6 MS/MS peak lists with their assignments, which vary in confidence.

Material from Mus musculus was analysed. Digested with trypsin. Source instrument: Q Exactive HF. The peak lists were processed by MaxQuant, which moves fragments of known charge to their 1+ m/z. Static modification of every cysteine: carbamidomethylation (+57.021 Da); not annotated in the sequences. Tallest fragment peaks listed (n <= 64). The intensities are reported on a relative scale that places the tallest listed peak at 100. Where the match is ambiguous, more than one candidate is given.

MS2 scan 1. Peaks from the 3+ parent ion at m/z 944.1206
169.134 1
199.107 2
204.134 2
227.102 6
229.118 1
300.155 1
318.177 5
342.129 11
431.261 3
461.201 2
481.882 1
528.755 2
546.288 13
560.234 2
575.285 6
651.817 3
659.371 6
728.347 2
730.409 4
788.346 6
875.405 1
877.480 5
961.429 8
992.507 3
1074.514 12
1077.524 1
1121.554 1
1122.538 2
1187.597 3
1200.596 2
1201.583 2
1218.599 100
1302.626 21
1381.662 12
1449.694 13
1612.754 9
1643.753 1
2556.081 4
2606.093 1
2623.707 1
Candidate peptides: {"KLMSDPDSSIIDFYPEDFAIDLNGK": "firm, 99%"}
Interpreted peaks:
204.134	y2
318.177	y3
431.261	y4
546.288	y5
659.371	y6
730.409	y7
877.480	y8
992.507	y9
1121.554	y10
1218.599	y11
1381.662	y12
1643.753	y14
575.285	b5
961.429	b9
1074.514	b10
1187.597	b11
1302.626	b12
651.817	b12²⁺
1449.694	b13
1612.754	b14
1200.596	y11-H2O
1201.583	y11-NH3
528.755	b10-H2O²⁺
199.107	int(PE-CO)
227.102	int(PE)
229.118	int(ID)
300.155	int(AID)
342.129	int(PED)
560.234	int(PEDFA)

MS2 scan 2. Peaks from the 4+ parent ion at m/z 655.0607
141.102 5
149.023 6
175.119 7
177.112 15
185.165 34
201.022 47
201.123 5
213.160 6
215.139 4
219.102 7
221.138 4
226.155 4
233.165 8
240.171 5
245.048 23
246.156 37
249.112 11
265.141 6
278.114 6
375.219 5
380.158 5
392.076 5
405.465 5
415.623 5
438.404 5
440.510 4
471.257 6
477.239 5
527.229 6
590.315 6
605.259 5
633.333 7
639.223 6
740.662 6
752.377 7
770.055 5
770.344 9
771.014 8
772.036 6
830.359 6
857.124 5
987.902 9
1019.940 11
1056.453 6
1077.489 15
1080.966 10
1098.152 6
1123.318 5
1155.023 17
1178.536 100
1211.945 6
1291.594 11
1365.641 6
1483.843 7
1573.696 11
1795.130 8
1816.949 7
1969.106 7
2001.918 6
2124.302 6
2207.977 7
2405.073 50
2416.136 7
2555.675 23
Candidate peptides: no reliable match

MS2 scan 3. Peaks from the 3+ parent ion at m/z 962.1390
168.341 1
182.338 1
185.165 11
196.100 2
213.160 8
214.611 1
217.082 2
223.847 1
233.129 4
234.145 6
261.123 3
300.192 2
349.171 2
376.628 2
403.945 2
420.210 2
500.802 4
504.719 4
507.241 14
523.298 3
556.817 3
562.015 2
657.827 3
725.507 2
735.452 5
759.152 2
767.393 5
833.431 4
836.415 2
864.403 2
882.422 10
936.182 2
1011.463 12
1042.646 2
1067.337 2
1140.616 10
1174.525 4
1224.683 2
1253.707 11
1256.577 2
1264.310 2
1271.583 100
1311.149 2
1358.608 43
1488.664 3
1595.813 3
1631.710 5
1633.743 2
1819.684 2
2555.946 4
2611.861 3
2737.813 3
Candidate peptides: {"HVEVDSLKEAALLPGNHVHNGCSADSK": "tentative, 60%"}
Interpreted peaks:
234.145	y2
349.171	y3
420.210	y4
507.241	y5
233.129	b4²⁺

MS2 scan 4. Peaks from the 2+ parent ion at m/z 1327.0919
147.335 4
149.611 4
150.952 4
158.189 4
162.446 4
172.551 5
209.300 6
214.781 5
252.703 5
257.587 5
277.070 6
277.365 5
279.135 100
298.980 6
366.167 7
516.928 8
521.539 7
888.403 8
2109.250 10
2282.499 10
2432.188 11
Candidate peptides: unknown

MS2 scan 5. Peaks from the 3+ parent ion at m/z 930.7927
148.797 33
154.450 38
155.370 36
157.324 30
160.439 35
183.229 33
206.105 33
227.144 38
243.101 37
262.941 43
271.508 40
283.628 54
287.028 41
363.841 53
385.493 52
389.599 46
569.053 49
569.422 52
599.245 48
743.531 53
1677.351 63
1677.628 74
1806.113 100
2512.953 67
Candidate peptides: no reliable match

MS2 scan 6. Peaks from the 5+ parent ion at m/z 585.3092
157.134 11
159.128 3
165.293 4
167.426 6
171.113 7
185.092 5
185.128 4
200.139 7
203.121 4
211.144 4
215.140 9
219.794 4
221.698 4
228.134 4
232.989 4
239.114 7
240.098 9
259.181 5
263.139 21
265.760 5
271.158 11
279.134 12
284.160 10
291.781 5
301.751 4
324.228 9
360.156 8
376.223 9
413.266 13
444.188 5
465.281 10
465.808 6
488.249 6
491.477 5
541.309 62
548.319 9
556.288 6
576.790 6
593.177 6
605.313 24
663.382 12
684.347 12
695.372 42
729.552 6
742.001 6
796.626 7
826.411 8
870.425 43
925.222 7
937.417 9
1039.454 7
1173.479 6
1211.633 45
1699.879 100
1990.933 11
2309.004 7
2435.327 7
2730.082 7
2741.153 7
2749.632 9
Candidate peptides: {"HTLITEMVALNPDFKPPADYKPPATR": "good, 90%"}
Interpreted peaks:
541.309	y5
271.158	y5²⁺
1699.879	y15
605.313	y16³⁺
239.114	b2
465.281	b4
695.372	b6
826.411	b7
548.319	b5-H2O
360.156	int(EMV)
488.249	int(PDFK)